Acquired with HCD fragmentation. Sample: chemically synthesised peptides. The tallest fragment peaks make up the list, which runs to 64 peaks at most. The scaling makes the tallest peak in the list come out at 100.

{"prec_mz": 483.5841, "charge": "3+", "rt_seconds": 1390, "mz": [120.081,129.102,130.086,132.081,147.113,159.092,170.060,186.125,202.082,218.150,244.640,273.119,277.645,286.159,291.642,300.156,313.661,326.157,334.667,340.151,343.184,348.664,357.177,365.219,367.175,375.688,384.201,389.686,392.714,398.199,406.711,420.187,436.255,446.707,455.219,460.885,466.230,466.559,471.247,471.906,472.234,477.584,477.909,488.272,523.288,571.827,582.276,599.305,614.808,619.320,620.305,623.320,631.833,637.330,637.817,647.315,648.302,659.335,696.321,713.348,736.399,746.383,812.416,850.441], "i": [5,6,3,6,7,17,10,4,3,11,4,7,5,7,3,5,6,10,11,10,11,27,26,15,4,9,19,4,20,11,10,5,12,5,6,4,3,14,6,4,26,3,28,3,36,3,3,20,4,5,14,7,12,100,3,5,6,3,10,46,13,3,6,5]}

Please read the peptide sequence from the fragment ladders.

Converting the precursor at m/z 483.5841 (3+) to neutral mass gives 1447.730 Da.

The y series is read from the C-terminus and starts from water plus a proton (19.018):
y1 147.113: +128.095 = K
y2 218.150: +71.037 = A
y3 365.219: +147.069 = F
y4 436.255: +71.036 = A
y5 523.288: +87.033 = S
y6 637.330: +114.042 = N
y7 736.399: +99.069 = V
y8 850.441: +114.042 = N
Spacing between the final y ion and MH+: 598.30 = a gap that this step does not resolve

b series, N-terminal end first, starting from the mass of a proton (1.007):
b2 343.184: +342.177 = a gap, perhaps R + W
b3 471.247: +128.063 = Q
b4 599.305: +128.058 = Q
b5 713.348: +114.043 = N
b6 812.416: +99.068 = V

These steps get as far as [342.177]QQNVNSAFAK, leaving the gaps open.

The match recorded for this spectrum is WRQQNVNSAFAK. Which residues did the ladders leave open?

- WR: calculated 342.180, observed 342.177
The whole peptide comes to 1447.732 Da, against 1447.730 measured.

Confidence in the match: 0.99
Assignments:
ion	m/z
immonium F	120.081
y1-18	129.102
y1-17	130.086
y1	147.113
immonium W	159.092
int. NS	202.082
y2	218.150
int. NSA	273.119
b4-17(2+)	291.642
b4(2+)	300.156
b2	343.184
b5-17(2+)	348.664
b5(2+)	357.177
y3	365.219
b6-17(2+)	398.199
b6(2+)	406.711
int. NSAF	420.187
y4	436.255
b7-17(2+)	455.219
b3	471.247
prec-18(3+)	477.584
prec-17(3+)	477.909
y5	523.288
b4-17	582.276
b4	599.305
y6-18	619.320
y6-17	620.305
y11-17(2+)	623.320
y11(2+)	631.833
y6	637.330
b5-17	696.321
b5	713.348
y7	736.399
b6	812.416
y8	850.441